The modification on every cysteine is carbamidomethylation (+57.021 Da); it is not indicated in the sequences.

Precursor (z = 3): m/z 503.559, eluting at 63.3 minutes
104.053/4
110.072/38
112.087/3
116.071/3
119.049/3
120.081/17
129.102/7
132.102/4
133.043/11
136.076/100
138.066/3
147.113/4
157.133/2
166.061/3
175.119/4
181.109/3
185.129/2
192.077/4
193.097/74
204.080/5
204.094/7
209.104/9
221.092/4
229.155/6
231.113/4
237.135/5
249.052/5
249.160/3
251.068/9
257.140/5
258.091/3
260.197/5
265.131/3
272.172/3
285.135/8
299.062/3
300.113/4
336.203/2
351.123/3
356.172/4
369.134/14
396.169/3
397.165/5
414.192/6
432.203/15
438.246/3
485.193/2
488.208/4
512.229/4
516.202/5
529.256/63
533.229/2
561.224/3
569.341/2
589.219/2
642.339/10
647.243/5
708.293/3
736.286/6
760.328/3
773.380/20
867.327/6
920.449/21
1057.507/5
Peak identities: y1 +R 175.119, y2 +P 272.172, y7 773.380, y8 +F 920.449, y9 +H 1057.507, y9^2 529.256, b4 589.219, b5 +F 736.286, a4 561.224, a5 708.293, HF-28 internal 257.140, HF internal 285.135, immonium H 110.072, immonium R-17 112.087, immonium F 120.081, immonium C(cam) 133.043, immonium Y 136.076
Candidates:
#1 YCQHFDAVSEPR - 0.90
Calculated monoisotopic mass: 1507.6514 Da; Matched intensity: 52%; Protein match: Sip3 protein (sip3, A0A812R3F1); Neutral mass: 1507.655 Da; Order taken from the database: Y1-Q3, D6-E10

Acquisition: Cleaved with trypsin. The spectra were recorded on Q Exactive.